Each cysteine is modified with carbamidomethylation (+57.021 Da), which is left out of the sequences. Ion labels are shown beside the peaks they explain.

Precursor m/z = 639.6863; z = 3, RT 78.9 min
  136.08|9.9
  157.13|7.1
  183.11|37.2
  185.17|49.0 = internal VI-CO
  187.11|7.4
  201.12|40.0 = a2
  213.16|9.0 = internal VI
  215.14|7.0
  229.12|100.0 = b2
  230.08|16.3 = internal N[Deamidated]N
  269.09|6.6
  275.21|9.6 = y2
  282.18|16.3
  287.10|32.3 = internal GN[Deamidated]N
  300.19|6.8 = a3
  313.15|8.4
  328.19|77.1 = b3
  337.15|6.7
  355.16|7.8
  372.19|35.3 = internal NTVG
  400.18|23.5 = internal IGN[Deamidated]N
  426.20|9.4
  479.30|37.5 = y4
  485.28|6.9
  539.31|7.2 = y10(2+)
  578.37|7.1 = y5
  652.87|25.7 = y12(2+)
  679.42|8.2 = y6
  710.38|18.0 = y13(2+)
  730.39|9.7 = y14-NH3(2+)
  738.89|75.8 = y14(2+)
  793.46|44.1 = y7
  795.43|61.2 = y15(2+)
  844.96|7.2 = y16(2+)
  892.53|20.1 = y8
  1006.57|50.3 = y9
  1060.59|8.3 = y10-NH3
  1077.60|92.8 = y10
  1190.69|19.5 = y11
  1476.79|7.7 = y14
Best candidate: LDVIGN[Deamidated]NIANVNTVGFKK (prob. 95%); alternatively LDVIGNN[Deamidated]IANVNTVGFKK (prob. 5%)
Formula: C85H141N23O27
Calculated mass: 1916.0367 Da
Mass error: +0.2 ppm
Cleavages seen: 14 of 17
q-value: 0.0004
Protein's organism: Bacillus subtilis

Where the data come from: Species listed for the study: Escherichia coli and Bacillus subtilis subsp. subtilis 6051-HGW. Sample details: strain: ATCC 6051; material: cells; medium: Bacillus minimal medium with glucose; treatment: glucose-2-13C labeling; dose: 0% 13C2 glucose (natural abundance). enzyme=trypsin. Instrument used: Q Exactive Plus. Fragmentation used: HCD.